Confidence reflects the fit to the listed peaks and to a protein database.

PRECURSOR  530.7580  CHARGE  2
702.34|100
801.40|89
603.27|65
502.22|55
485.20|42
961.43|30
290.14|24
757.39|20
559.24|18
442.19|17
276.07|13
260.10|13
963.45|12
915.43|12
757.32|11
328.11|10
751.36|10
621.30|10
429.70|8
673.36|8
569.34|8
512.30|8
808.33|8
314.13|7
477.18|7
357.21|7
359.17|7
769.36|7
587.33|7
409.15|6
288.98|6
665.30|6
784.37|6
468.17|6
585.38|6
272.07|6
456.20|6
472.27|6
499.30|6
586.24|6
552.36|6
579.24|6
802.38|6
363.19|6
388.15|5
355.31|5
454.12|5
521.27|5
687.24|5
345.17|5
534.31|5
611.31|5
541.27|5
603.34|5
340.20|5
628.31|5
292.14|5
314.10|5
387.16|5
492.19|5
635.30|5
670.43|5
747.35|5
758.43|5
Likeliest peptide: VC(cam)VVTPDDR
Estimated confidence: near certain
Mods: carbamidomethylation on C2; Elemental formula: C43H73N13O16S; Share of listed intensity explained: 57%; Bonds covered: 6 of 8; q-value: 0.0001; Measured neutral mass: 1059.501 Da; Stretches of unproven order: P6-D7, D8-R9
Explained peaks:
702.34|100 y6
801.40|89 y7
603.27|65 y5
502.22|55 y4
485.20|42 y4-NH3
961.43|30 y8
290.14|24 y2
757.39|20 unassigned
559.24|18 unassigned
442.19|17 unassigned
276.07|13 unassigned
260.10|13 b2
963.45|12 unassigned
915.43|12 unassigned
757.32|11 unassigned
328.11|10 int(PDD)
751.36|10 unassigned
621.30|10 unassigned
429.70|8 unassigned
673.36|8 unassigned
569.34|8 unassigned
512.30|8 unassigned
808.33|8 unassigned
314.13|7 int(TPD)
477.18|7 unassigned
357.21|7 unassigned
359.17|7 b3
769.36|7 unassigned
587.33|7 unassigned
409.15|6 unassigned
288.98|6 unassigned
665.30|6 unassigned
784.37|6 y7-NH3
468.17|6 unassigned
585.38|6 unassigned
272.07|6 unassigned
456.20|6 unassigned
472.27|6 unassigned
499.30|6 unassigned
586.24|6 y5-NH3
552.36|6 unassigned
579.24|6 unassigned
802.38|6 unassigned
363.19|6 unassigned
388.15|5 y3-NH3
355.31|5 unassigned
454.12|5 unassigned
521.27|5 unassigned
687.24|5 unassigned
345.17|5 unassigned
534.31|5 unassigned
611.31|5 unassigned
541.27|5 b5-H2O
603.34|5 unassigned
340.20|5 unassigned
628.31|5 unassigned
292.14|5 unassigned
314.10|5 unassigned
387.16|5 y3-H2O
492.19|5 unassigned
635.30|5 unassigned
670.43|5 unassigned
747.35|5 unassigned
758.43|5 unassigned

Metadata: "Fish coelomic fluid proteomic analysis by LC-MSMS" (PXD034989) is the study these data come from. Digestion was done with trypsin. The mass spectrometer was timsTOF Pro.